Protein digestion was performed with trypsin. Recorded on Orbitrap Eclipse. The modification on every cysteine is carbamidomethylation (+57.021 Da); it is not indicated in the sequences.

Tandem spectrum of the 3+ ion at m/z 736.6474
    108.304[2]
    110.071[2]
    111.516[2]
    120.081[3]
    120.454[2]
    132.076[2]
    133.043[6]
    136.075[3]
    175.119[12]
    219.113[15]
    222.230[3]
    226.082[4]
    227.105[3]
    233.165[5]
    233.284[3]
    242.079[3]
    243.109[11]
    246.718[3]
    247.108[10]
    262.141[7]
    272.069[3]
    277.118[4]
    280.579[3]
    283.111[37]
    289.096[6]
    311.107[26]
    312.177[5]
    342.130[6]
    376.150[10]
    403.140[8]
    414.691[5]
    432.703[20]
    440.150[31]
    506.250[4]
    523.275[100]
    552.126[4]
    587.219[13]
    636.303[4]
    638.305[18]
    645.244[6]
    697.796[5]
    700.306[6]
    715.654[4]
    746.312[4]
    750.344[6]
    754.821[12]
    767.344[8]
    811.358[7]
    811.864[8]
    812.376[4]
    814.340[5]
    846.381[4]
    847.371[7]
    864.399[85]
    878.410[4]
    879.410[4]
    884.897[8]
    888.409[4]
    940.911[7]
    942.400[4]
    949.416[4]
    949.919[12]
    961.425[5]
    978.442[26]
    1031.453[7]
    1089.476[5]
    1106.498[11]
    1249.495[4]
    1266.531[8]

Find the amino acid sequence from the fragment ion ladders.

Taking the precursor at m/z 736.6474 with its charge of 3+, we get a neutral mass of 2206.920 Da.

y-ion series, C-terminus onward, starting at 19.018 (water plus a proton):
y1 175.119: +156.101 = R
y2 312.177: +137.058 = H
y4 523.275: +211.098 = perhaps N + P (order unknown)
y5 638.305: +115.030 = D
y6 767.344: +129.039 = E
y7 864.399: +97.055 = P
y8 978.442: +114.043 = N
y9 1106.498: +128.056 = Q
y10 1266.531: +160.033 = C(+57.02)
From the final y ion to the full peptide (MH+): 941.40 = a gap of unknown composition

b series from the N-terminal end, starting value H+ (1.007):
b2 311.107: +310.100 = perhaps M(+15.99) + Y (order unknown)
b3 440.150: +129.043 = E
b4 587.219: +147.069 = F
b5 700.306: +113.087 = L/I
b6 814.340: +114.034 = N
b7 942.400: +128.060 = Q

Combined: [310.100]EFLNQCQNPED[211.098]HR. These steps give only the mass of each gap. L stands for leucine or isoleucine, which have the same mass.

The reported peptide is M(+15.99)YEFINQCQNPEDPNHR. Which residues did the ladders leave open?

M(+15.99)Y weighs 310.099, for the gap of 310.100.
PN weighs 211.096, for the gap of 211.098.
Calculated mass 2206.916 Da; observed 2206.920 Da.

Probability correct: 99%
Fragment assignments: 175.12 is y1, 312.18 is y2, 523.28 is y4, 262.14 is y4++, 638.31 is y5, 767.34 is y6, 864.40 is y7, 432.70 is y7++, 978.44 is y8, 1106.50 is y9, 1266.53 is y10, 697.80 is y11++, 754.82 is y12++, 811.36 is y13++, 884.90 is y14++, 949.42 is y15++, 311.11 is b2, 440.15 is b3, 587.22 is b4, 700.31 is b5, 814.34 is b6, 942.40 is b7, 506.25 is y4-NH3, 846.38 is y7-H2O, 847.37 is y7-NH3, 1089.48 is y9-NH3, 1249.50 is y10-NH3, 746.31 is y12-NH3++, 940.91 is y15-NH3++, 247.11 is b2-CH4SO, 376.15 is b3-CH4SO, 636.30 is b5-CH4SO, 750.34 is b6-CH4SO, 878.41 is b7-CH4SO, 283.11 is a2, 227.11 is int PE, 243.11 is int NQ, 277.12 is int EF, 289.10 is int QC, 342.13 is int PED, 403.14 is int NQC, 110.07 is immonium H, 120.08 is immonium F, 133.04 is immonium C(cam), 136.08 is immonium Y, 811.86 is y13++ isotope, 879.41 is b7-CH4SO isotope